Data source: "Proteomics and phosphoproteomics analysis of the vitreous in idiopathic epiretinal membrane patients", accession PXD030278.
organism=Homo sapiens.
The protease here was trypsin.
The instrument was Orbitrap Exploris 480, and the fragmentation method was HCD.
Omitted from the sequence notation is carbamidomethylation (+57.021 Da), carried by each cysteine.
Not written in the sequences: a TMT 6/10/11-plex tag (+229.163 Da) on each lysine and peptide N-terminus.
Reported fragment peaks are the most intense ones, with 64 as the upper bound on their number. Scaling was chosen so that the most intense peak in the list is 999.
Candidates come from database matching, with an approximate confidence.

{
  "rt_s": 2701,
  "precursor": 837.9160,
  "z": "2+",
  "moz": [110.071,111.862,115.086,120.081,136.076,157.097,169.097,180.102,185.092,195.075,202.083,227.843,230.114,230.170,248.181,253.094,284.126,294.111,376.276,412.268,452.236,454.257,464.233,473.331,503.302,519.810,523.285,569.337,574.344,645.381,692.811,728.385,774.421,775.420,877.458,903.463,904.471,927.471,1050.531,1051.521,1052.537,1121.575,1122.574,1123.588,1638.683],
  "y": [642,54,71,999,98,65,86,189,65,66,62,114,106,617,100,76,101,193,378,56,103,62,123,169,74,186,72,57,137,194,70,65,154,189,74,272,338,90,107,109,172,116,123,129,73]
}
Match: TATAAEEFAFLM(+15.99)Q
Est. probability: 99%
PTMs: oxidation on M12
Calculated monoisotopic mass: 1673.8174 Da
From protein: Retinol-binding protein 3 (RBP3, P10745)
Observed mass: 1673.817 Da
Cleavage: one end was not made by the enzyme
Order not fixed by the main ion series: T1-T3, F10-L11, M12-Q13
Annotated peaks: 294.111 (y2), 503.302 (b3), 574.344 (b4), 645.381 (b5), 774.421 (b6), 903.463 (b7), 1050.531 (b8), 1121.575 (b9), 230.114 (y2-CH4SO), 120.081 (imm. F), 230.170 (whole tag), 1122.574 (b9 13C)